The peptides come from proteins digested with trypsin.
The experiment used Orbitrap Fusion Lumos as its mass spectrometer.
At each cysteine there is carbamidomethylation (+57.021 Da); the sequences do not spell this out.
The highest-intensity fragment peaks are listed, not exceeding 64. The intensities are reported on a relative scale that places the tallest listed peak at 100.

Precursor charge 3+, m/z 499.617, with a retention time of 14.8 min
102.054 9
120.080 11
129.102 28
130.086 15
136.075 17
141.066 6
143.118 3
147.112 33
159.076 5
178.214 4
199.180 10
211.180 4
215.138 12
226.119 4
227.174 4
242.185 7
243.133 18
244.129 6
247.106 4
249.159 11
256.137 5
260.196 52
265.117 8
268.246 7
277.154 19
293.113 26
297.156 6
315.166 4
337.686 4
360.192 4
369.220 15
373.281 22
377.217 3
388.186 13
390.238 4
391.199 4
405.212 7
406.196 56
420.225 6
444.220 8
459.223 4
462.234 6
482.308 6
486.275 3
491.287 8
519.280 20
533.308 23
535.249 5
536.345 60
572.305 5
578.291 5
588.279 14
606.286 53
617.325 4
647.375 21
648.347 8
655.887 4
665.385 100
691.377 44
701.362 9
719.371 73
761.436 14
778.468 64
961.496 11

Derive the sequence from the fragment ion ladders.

Since the precursor at m/z 499.617 has charge 3+, its neutral mass is 1495.829 Da.

Stepping through the y ions from the C-terminus, beginning from water plus a proton (19.018):
y1 147.112: +128.094 = K
y2 260.196: +113.084 = L/I
y3 373.281: +113.085 = L/I
y4 536.345: +163.064 = Y
y5 665.385: +129.040 = E
y6 778.468: +113.083 = L/I
What remains between the final y ion and the whole peptide (MH+)? 718.37 = residues left unassigned

b ladder as read from the N-terminus, with a proton (1.007) as the base:
b ion 315.166: +314.159 = a gap, perhaps K + W
b ion 462.234: +147.068 = F
b ion 606.286: +144.052 = a gap, perhaps G + S
b ion 719.371: +113.085 = L/I
b ion 961.496: +242.125 = a gap, perhaps E + L/I, or K + N

The steps fix <gap 314.159>F<gap 144.052>LLEYLLK, where a mass stands for residues that they leave open. Mass does not tell L from I, so L stands for either.

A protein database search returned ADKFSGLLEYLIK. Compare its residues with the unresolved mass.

The gap of 314.159 is ADK, calculated 314.159.
The gap of 144.052 is SG, calculated 144.053.
Its calculated mass is 1495.829 Da, and the precursor gives 1495.829.

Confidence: 99%
Matched peaks: 147.112 -> y(1), 260.196 -> y(2), 373.281 -> y(3), 536.345 -> y(4), 665.385 -> y(5), 778.468 -> y(6), 655.887 -> y(11)²⁺, 315.166 -> b(3), 462.234 -> b(4), 606.286 -> b(6), 719.371 -> b(7), 360.192 -> b(7)²⁺, 961.496 -> b(9), 129.102 -> y(1)-H2O, 130.086 -> y(1)-NH3, 242.185 -> y(2)-H2O, 647.375 -> y(5)-H2O, 761.436 -> y(6)-NH3, 297.156 -> b(3)-H2O, 444.220 -> b(4)-H2O, 588.279 -> b(6)-H2O, 701.362 -> b(7)-H2O, 159.076 -> a(2), 578.291 -> a(6), 691.377 -> a(7), 199.180 -> internal LL-CO, 215.138 -> internal LE-CO, 227.174 -> internal LL, 243.133 -> internal LE, 244.129 -> internal DK, 249.159 -> internal YL-CO, 265.117 -> internal EY-CO, 277.154 -> internal YL, 293.113 -> internal EY, 388.186 -> internal LEY-H2O, 390.238 -> internal YLI, 391.199 -> internal DKF, 405.212 -> internal FSGL, 406.196 -> internal LEY, 420.225 -> internal KFSG, 519.280 -> internal LLEY, 102.054 -> E immonium, 120.080 -> F immonium, 136.075 -> Y immonium